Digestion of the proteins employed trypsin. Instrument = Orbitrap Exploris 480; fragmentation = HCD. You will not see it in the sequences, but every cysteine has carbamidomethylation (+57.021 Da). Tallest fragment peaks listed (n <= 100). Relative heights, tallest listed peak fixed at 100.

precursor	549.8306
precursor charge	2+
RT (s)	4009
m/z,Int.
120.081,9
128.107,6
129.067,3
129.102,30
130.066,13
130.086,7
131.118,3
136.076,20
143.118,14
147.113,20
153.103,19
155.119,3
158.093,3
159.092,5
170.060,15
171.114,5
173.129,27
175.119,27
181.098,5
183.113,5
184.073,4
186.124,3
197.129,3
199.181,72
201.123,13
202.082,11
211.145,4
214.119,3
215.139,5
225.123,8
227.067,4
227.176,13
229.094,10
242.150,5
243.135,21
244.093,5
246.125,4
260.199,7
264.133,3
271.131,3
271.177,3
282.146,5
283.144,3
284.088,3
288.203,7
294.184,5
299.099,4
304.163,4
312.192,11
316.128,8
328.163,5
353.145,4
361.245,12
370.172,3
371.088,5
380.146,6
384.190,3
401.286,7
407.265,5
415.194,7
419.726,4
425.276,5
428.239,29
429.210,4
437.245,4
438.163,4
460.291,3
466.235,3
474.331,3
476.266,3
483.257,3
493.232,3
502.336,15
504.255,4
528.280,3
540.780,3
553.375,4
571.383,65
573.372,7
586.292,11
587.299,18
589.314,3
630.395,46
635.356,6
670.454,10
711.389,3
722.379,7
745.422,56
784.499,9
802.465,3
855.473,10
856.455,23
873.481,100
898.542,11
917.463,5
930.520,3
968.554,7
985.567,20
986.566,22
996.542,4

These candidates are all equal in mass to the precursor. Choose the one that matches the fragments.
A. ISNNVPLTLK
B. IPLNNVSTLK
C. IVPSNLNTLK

A, namely ISNNVPLTLK. Series b and y, matched ions: 12 for A, 5 for B and 4 for C.

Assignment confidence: 0.99
Fragment ions: y1-H2O+ at 129.102, y1-NH3+ at 130.086, y1+ at 147.113, a2+ at 173.129, b2-H2O+ at 183.113, b2+ at 201.123, y2+ at 260.199, internal PLT-H2O at 294.184, internal PLT at 312.192, internal SNN at 316.128, internal NNV at 328.163, y3+ at 361.245, internal SNNV at 415.194, internal PLTL at 425.276, b4+ at 429.210, y4+ at 474.331, b5+ at 528.280, y5-H2O+ at 553.375, y5+ at 571.383, y6+ at 670.454, y7+ at 784.499, y8+ at 898.542, y9-NH3+ at 968.554, y9+ at 985.567
Probable co-eluting peptide: IIQDGATLLR (2+), giving y1+ at 175.119, b2+ at 227.176, y2+ at 288.203, y3+ at 401.286, y4+ at 502.336, y5+ at 573.372, y6+ at 630.395, y7+ at 745.422, y8+ at 873.481, y9+ at 986.566